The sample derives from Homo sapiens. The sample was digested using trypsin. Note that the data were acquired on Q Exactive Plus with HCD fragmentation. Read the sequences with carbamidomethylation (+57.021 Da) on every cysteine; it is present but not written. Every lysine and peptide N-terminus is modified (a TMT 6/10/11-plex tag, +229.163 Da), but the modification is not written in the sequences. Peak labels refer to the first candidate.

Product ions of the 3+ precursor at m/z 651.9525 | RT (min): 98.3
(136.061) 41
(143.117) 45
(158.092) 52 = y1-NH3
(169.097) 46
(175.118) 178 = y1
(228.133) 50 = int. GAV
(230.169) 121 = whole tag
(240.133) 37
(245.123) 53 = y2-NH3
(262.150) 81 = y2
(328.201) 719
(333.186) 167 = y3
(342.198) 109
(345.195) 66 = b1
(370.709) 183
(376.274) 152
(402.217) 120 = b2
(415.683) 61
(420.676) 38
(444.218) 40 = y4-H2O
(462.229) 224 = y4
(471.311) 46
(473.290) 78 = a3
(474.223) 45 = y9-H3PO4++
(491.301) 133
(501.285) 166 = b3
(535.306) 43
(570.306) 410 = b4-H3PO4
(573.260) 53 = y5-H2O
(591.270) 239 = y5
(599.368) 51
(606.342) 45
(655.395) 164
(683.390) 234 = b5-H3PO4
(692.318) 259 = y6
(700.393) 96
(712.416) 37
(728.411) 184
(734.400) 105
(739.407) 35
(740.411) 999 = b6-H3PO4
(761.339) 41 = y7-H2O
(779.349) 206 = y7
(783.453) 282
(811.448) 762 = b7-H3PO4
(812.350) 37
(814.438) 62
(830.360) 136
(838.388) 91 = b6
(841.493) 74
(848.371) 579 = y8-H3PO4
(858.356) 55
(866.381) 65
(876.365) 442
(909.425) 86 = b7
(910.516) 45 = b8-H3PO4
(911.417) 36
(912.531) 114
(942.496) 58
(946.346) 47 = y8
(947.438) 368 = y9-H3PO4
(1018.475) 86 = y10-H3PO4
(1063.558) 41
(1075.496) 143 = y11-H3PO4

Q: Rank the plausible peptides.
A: DGVS[+79.9663]LGAVS[+79.9663]STEEASR - 0.95